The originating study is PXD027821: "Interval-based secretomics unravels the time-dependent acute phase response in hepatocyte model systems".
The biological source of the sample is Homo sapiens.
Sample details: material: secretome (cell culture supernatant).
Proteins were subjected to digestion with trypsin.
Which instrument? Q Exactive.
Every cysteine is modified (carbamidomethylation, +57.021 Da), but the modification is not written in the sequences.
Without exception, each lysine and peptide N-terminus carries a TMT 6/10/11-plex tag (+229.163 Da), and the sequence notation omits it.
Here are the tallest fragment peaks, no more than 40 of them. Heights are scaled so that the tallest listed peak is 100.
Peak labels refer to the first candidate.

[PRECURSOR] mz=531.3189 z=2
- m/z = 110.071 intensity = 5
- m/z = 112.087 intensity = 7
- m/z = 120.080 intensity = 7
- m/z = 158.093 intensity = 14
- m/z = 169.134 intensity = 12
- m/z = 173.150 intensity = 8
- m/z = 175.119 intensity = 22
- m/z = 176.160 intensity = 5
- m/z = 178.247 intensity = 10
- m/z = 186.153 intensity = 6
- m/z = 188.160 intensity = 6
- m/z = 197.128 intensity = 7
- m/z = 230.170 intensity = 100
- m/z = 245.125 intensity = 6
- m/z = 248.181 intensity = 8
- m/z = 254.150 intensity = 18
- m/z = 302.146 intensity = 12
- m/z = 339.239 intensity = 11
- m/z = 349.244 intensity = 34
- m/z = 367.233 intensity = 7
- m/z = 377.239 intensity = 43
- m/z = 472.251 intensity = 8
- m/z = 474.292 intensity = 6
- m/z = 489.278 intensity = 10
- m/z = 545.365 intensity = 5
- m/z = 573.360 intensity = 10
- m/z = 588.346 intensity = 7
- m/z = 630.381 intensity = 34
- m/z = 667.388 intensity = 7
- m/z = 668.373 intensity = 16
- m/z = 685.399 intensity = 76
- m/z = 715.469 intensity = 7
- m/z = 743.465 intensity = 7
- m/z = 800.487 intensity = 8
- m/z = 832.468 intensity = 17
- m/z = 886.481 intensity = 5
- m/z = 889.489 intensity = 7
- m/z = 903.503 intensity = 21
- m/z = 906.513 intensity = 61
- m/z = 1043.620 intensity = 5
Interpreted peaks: 175.119 y1 | 489.278 y5 | 588.346 y6 | 685.399 y7 | 377.239 b1 | 474.292 b2 | 573.360 b3 | 630.381 b4 | 743.465 b5 | 800.487 b6 | 158.093 y1-NH3 | 245.125 y2-NH3 | 302.146 y3-NH3 | 472.251 y5-NH3 | 667.388 y7-H2O | 668.373 y7-NH3 | 349.244 a1 | 545.365 a3 | 715.469 a5 | 169.134 PV-CO internal | 197.128 PV internal | 254.150 PVG internal | 367.233 PVGL internal | 112.087 imm R-NH3 | 120.080 imm F | 230.170 cleaved tag
Top candidate: FPVGLGSR
Probability: 0.99
Calculated mass: 1060.6232 Da; Precursor mass error: +0.0 ppm; Share of listed intensity explained: 74%; Backbone bonds with an ion: 7 of 7; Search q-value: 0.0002; Source protein: Aldehyde oxidase (AOX1, Q06278); Location: 1014-1021; Species: Homo sapiens; Order not fixed by the main ion series: none